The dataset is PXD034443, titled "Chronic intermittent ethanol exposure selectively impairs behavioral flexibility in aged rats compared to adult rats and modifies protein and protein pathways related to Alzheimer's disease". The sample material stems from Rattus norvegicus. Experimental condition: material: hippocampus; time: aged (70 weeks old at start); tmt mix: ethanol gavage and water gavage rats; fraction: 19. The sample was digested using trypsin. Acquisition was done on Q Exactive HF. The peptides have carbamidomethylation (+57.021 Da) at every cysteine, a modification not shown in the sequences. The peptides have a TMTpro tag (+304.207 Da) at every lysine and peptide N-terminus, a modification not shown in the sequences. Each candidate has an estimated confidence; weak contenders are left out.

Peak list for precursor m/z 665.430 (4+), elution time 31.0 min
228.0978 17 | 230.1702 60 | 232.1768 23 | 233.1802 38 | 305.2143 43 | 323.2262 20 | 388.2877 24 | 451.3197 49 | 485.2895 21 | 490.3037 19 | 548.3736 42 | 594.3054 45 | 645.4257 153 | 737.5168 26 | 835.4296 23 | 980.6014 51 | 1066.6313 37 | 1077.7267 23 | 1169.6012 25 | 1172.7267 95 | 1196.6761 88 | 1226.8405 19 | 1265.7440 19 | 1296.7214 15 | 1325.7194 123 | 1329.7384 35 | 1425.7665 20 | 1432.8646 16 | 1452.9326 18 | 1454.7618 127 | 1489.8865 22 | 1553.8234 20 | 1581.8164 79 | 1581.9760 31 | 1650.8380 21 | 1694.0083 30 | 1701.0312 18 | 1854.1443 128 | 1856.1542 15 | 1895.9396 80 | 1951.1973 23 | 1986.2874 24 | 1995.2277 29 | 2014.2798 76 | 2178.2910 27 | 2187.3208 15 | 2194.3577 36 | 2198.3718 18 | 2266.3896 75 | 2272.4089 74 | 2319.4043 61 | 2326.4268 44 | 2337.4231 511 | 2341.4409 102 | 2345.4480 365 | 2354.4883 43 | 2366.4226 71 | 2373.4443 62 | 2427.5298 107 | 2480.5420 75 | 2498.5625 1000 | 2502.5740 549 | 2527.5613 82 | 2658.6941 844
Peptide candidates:
* KKGPEEKPPK, probable
Molecular formula: C91[13C]35H213N19[15N]10O30; Explained intensity: 23%; Observed mass: 2657.691 Da; Residues whose order the peaks leave open: P4-E5
Ions assigned: 2658.6941 = p | 645.4257 = y3 | 2014.2798 = b7 | 451.3197 = y1 | 305.2143 = intact tag | 548.3736 = y2 | 1581.9760 = b6 | 737.5168 = b1 | 1986.2874 = a7 | 1077.7267 = y4 | 1489.8865 = y8 | 1226.8405 = b3 | 1452.9326 = b5 | 1432.8646 = y7